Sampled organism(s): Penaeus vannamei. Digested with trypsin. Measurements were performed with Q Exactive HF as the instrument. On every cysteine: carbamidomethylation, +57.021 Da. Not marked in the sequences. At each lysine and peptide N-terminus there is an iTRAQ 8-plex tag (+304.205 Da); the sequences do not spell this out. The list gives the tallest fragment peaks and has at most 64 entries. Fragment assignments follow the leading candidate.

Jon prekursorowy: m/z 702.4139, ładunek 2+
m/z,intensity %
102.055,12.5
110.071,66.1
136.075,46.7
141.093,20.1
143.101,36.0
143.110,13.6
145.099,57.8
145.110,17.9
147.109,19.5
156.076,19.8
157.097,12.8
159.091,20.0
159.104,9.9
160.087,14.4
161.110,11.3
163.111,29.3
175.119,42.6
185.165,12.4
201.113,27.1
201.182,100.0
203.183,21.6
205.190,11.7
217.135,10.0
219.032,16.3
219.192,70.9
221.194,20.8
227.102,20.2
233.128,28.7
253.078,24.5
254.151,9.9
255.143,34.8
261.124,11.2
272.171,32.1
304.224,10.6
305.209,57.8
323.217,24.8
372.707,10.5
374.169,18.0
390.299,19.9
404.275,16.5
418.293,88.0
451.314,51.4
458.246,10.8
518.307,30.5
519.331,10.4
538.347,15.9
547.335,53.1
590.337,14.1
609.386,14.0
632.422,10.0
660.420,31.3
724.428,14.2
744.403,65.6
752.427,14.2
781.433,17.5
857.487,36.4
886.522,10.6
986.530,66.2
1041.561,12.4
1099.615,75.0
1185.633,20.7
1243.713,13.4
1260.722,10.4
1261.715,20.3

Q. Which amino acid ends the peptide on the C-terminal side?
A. R = arginine.

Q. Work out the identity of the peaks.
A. y1 +R 175.12, y2 +P 272.17, y4 +FV 518.31, y6 +PE 744.40, y6²⁺ 372.71, y7 +I 857.49, y8 +E 986.53, b1 +I 418.29, b2 +E 547.34, b3 +I 660.42, b5 +PE 886.52, y2-NH3 255.14, a1 390.30, a3 632.42, int. PEF 374.17, immonium E 102.06

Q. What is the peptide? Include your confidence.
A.
  IEIPEFVPR, very high

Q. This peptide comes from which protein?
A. E1 ubiquitin-activating enzyme (C7M84_022108, A0A423U7J2), residues 752 to 760.

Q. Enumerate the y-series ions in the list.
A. y1, y2, y4, y6, y7 and y8.